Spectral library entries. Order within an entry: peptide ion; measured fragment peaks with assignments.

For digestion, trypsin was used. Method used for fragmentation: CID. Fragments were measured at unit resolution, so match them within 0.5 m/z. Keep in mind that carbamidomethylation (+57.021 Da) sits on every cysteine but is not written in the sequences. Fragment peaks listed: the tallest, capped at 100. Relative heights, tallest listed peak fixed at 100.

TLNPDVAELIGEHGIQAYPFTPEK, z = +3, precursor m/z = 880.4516
(1212.93, 100%) <y22(2+)>;(1155.90, 91%) <y21(2+)>;(1213.92, 75%);(1156.84, 73%);(809.18, 44%) <y22(3+)>
(1157.78, 20%);(1214.92, 12%);(787.31, 12%) <y14(2+)>;(1000.86, 10%) <y18(2+) or b19-H2O(2+)>;(718.08, 9%) <y6>
(853.92, 9%);(1107.28, 8%) <y20(2+)>;(809.98, 8%);(844.26, 8%);(803.29, 7%)
(961.11, 7%);(1237.14, 7%);(1275.86, 7%);(854.70, 6%);(849.06, 6%)
(840.59, 6%);(1188.83, 6%);(780.57, 6%);(862.93, 6%);(771.06, 6%)
(965.86, 6%);(864.06, 5%);(1080.04, 5%);(1049.39, 5%);(1238.08, 5%)
(862.01, 5%);(771.79, 4%);(953.33, 4%);(841.58, 4%);(858.81, 4%)
(868.91, 4%);(772.76, 4%);(1081.22, 4%);(1113.01, 4%);(719.29, 4%)
(845.91, 4%);(1274.88, 4%);(952.43, 4%);(781.92, 4%);(856.83, 4%)
(329.07, 4%);(793.79, 4%);(855.44, 4%);(737.37, 4%);(871.29, 3%)
(857.73, 3%);(853.21, 3%);(851.72, 3%);(848.06, 3%);(1276.88, 3%)
(1108.23, 3%);(834.00, 3%);(1075.24, 3%);(643.20, 3%);(833.02, 3%)
(900.54, 3%);(788.18, 3%);(865.87, 3%);(1170.21, 3%);(722.07, 3%)
(1162.48, 3%);(842.26, 3%);(782.96, 3%);(1215.69, 3%);(907.74, 3%)
(789.11, 3%);(640.11, 3%);(1114.54, 3%);(962.02, 3%);(867.68, 3%)
(861.24, 3%);(999.78, 3%);(934.39, 3%);(971.79, 3%);(742.28, 3%)
(869.61, 2%);(762.12, 2%);(1337.20, 2%);(964.95, 2%);(764.38, 2%)
(829.75, 2%);(1050.35, 2%);(839.54, 2%);(1026.40, 2%);(836.74, 2%)
(977.12, 2%);(819.76, 2%);(766.44, 2%);(802.11, 2%);(1116.34, 2%)
(1133.45, 2%);(992.93, 2%);(816.93, 2%);(732.56, 2%);(845.08, 2%)
Reliability: 99%

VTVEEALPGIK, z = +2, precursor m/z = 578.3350
(414.11, 100%) <y4>;(478.15, 74%) <y9(2+)>;(569.29, 73%) <parent-H2O(2+)>;(745.16, 73%);(570.24, 62%)
(397.10, 52%);(955.28, 51%) <y9>;(727.10, 44%) <y7>;(856.20, 44%) <y8>;(562.68, 43%)
(527.16, 43%) <y5>;(742.06, 41%) <b7>;(522.13, 40%);(746.12, 39%);(598.18, 34%) <y6>
(411.06, 33%) <b4-H2O>;(558.18, 32%) <b5>;(415.10, 30%) <y4 13C>;(956.24, 28%) <y9 13C>;(629.06, 28%) <b6>
(857.15, 28%) <y8 13C>;(567.26, 28%);(528.31, 27%);(478.79, 27%);(561.13, 25%)
(560.17, 25%);(566.27, 25%);(565.05, 25%);(429.16, 24%);(383.02, 24%)
(326.11, 23%);(1009.24, 22%) <b10>;(282.04, 22%) <b3-H2O>;(728.16, 21%) <y7 13C>;(568.42, 20%)
(599.14, 19%);(534.26, 19%);(843.11, 18%);(743.07, 17%) <b7 13C>;(633.12, 17%)
(1010.27, 17%) <b10 13C>;(724.19, 16%) <b7-H2O>;(201.03, 16%) <b2>;(366.05, 16%);(747.22, 16%)
(539.40, 15%);(634.08, 15%);(529.25, 15%);(621.01, 14%);(611.16, 14%) <b6-H2O>
(523.07, 14%);(369.11, 12%);(398.18, 12%);(535.13, 12%);(474.83, 11%)
(538.00, 11%);(545.27, 11%);(668.25, 11%);(524.06, 11%);(664.83, 10%)
(412.12, 10%) <b4-H2O 13C>;(498.86, 10%);(957.14, 10%);(373.17, 10%);(430.13, 10%)
(229.09, 9%);(341.05, 9%);(761.13, 9%);(556.00, 9%);(927.15, 9%)
(173.05, 9%) <a2>;(558.98, 9%) <b5 13C>;(536.12, 9%);(774.22, 8%);(284.08, 8%)
(543.16, 8%);(484.16, 8%);(552.87, 8%);(512.06, 8%);(725.18, 8%) <b7-H2O 13C>
(928.15, 8%);(506.00, 8%);(540.18, 8%);(673.18, 7%);(530.15, 7%)
(511.16, 7%);(314.06, 7%);(710.00, 7%);(858.23, 7%);(622.13, 7%)
(759.82, 7%);(384.14, 7%);(471.86, 7%);(502.81, 7%);(213.11, 6%)
(200.17, 6%);(371.13, 6%);(571.28, 6%);(489.18, 6%);(572.23, 6%)
Reliability: 99%